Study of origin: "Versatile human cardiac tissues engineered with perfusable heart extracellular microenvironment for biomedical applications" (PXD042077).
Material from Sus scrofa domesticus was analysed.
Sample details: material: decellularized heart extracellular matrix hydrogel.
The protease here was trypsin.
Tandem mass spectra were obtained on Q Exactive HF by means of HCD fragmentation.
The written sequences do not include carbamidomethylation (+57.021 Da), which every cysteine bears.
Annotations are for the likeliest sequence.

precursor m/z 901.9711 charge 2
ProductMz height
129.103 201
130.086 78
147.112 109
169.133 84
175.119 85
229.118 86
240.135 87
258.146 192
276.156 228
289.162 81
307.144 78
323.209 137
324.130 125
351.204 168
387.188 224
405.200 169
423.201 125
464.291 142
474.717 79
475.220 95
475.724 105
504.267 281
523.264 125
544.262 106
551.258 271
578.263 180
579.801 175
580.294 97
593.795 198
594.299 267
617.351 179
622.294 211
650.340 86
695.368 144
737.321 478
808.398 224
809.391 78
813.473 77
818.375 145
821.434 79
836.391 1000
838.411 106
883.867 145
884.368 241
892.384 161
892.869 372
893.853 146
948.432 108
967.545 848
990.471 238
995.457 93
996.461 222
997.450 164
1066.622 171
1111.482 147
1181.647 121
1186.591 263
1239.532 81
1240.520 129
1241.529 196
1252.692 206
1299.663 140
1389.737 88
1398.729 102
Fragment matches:
147.112,y(1) +K
276.156,y(2) +E
405.200,y(3) +E
504.267,y(4) +V
617.351,y(5) +I
813.473,y(7) +PV
967.545,y(9) +PG
1066.622,y(10) +V
1181.647,y(11) +D
1252.692,y(12) +A
1389.737,y(13) +H
695.368,y(13)(2+)
551.258,b(6)
622.294,b(7) +A
737.321,b(8) +D
836.391,b(9) +V
990.471,b(11) +PG
544.262,b(12)(2+) +P
1186.591,b(13) +V
593.795,b(13)(2+)
1299.663,b(14) +I
650.340,b(14)(2+)
1398.729,b(15) +V
129.103,y(1)-18
130.086,y(1)-17
258.146,y(2)-18
387.188,y(3)-18
818.375,b(9)-18
523.264,a(6)
594.299,a(7)
808.398,a(9)
229.118,int(VE)
324.130,int(GEH)
351.204,int(VPGP)
423.201,int(VGEH)
464.291,int(PGPVI)
Candidates:
  AGVGEHADVPGPVIVEEK: 99%
Modifications: none
Molecular formula: C79H127N21O27
Calculated mass: 1801.9210 Da
Precursor mass error: +3.7 ppm
Matched intensity: 68%
Backbone bonds with an ion: 12 of 17
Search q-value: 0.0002
Precursor neutral mass: 1801.928 Da